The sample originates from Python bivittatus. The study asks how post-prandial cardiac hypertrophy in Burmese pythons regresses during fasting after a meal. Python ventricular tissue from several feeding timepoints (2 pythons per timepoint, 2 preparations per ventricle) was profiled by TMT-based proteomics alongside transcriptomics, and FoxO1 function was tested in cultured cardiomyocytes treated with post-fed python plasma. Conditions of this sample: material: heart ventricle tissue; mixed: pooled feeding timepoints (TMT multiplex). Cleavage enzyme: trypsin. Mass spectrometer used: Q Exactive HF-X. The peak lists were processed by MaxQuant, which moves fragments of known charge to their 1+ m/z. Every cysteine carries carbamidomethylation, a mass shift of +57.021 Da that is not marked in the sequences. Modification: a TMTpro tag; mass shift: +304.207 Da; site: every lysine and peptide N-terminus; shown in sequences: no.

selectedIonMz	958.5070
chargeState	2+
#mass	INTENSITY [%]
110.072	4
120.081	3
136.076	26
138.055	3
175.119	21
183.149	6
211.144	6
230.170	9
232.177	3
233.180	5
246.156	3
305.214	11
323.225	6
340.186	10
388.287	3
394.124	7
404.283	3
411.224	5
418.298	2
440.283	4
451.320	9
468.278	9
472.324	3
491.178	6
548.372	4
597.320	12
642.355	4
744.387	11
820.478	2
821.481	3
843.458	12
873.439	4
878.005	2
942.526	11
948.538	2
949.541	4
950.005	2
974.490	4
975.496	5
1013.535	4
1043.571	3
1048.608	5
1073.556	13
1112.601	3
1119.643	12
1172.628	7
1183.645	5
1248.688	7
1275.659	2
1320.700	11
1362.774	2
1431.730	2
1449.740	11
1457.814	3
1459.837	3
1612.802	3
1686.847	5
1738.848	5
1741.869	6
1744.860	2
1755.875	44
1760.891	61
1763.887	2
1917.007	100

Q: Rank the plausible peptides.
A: YEFVVTSGSPLAADR (confidence 0.99)

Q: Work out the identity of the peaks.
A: 175.119 y1; 642.355 y6; 873.439 y9; 974.490 y10; 1073.556 y11; 1172.628 y12; 468.278 b1; 597.320 b2; 744.387 b3; 843.458 b4; 942.526 b5; 1043.571 b6; 1112.601 b7-H2O; 440.283 a1; 120.081 imm. F; 136.076 imm. Y; 305.214 cleaved tag; 975.496 y10 iso1

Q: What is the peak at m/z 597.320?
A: mz=597.320; ion=b2; description=the first 2 residues (YE), charge 1+

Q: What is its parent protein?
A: Folliculin (FLCN, A0A9F2R851), residues 210 to 224.

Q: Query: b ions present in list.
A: b1, b2, b3, b4, b5 and b6.